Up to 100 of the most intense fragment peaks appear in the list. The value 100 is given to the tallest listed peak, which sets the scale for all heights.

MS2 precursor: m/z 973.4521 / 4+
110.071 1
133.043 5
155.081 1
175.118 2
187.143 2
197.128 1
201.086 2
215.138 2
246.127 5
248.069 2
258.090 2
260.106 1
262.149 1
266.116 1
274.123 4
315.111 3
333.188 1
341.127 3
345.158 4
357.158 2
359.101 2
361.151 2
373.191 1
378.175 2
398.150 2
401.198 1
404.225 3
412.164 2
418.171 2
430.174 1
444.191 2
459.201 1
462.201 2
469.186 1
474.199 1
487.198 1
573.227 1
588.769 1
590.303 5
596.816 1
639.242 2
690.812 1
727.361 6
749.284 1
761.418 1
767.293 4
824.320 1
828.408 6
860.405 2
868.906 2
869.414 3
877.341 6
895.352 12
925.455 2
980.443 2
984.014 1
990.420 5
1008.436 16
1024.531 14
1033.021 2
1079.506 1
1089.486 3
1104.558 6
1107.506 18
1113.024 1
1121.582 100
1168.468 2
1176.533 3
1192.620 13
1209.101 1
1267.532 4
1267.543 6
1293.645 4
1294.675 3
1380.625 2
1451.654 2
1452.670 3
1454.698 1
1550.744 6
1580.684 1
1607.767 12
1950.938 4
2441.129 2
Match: EDQEHQGALVC(cam)LAESC(cam)LTLEGPC(cam)TAPPVTHWAASR
Probability: 99%
Chemical formula: C164H256N48O56S3; Precursor error: -0.7 ppm; Explained intensity: 85%; Bond coverage: 25 of 34
Annotated peaks: 175.118 y1, 262.149 y2, 333.188 y3, 404.225 y4, 590.303 y5, 727.361 y6, 828.408 y7, 1024.531 y9, 1121.582 y10, 1192.620 y11, 596.816 y11++, 1550.744 y14, 1607.767 y15, 868.906 y16++, 925.455 y17++, 1950.938 y18, 639.242 b5, 767.293 b6, 824.320 b7, 895.352 b8, 1008.436 b9, 1107.506 b10, 1267.532 b11, 1380.625 b12, 690.812 b12++, 1451.654 b13, 1580.684 b14, 1104.558 y10-NH3, 860.405 y16-NH3++, 749.284 b6-H2O, 877.341 b8-H2O, 990.420 b9-H2O, 1089.486 b10-H2O, 980.443 a9, 1079.506 a10, 155.081 internal-GP, 187.143 internal-LT-CO, 197.128 internal-PV, 201.086 internal-AE, 215.138 internal-LT, 246.127 internal-C(cam)L-CO, 248.069 internal-SC(cam), 258.090 internal-PC(cam), 260.106 internal-VC(cam), 274.123 internal-C(cam)L, 315.111 internal-GPC(cam), 345.158 internal-C(cam)LA, 361.151 internal-SC(cam)L, 373.191 internal-LVC(cam), 430.174 internal-PC(cam)TA, 462.201 internal-SC(cam)LT, 474.199 internal-C(cam)LAE, 110.071 H immonium, 133.043 C(cam) immonium, 869.414 y16++ M+1

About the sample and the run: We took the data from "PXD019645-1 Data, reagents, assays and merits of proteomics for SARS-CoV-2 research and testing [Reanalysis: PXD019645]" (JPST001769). Protein digestion was performed with trypsin. What were the spectra measured on? Orbitrap Fusion Lumos.